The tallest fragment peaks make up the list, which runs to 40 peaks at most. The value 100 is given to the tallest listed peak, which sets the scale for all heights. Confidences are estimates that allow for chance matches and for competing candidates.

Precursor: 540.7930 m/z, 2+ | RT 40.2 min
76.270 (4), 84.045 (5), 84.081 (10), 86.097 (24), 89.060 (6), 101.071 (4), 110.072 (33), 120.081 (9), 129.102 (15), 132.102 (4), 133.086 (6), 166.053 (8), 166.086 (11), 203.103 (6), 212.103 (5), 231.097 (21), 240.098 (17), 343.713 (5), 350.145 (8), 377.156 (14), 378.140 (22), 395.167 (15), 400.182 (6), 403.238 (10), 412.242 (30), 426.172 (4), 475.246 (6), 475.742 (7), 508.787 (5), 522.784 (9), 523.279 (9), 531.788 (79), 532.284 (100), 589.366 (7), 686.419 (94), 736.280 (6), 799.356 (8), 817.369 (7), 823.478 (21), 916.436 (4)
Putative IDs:
#1 QEHPSIRTL (99%)
Mods: none
Mass error: -0.8 ppm
Explained intensity: 74%
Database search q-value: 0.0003
Protein match: Importin-5 (IPO5, O00410)
Location: 184-192
Species: Homo sapiens
Residues the ladder does not order: Q1-E2, S5-T8
Ion assignments:
* 532.284 = precursor-NH3++
* 686.419 = y6
* 531.788 = precursor-H2O++
* 110.072 = imm H
* 412.242 = y7++
* 86.097 = imm L/I
* 378.140 = b3-NH3
* 823.478 = y7
* 240.098 = b2-H2O
* 395.167 = b3
* 377.156 = b3-H2O
* 403.238 = y7-H2O++
* 589.366 = y5
* 475.246 = b8++
* 343.713 = y6++
* 84.045 = imm E-H2O
* 132.102 = y1
* 101.071 = a1

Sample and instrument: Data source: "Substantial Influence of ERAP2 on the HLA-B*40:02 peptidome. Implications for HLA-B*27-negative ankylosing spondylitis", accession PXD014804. Origin (species): Homo sapiens. Experimental condition: strain: HMy2.C1R transfected with HLA-B*40:02; material: B lymphoblastoid cells; extract: HLA class I-bound peptides (W6/32 immunoaffinity, acid elution). Measurement was carried out with no protease digestion. Instrument: Q Exactive; fragmentation: HCD.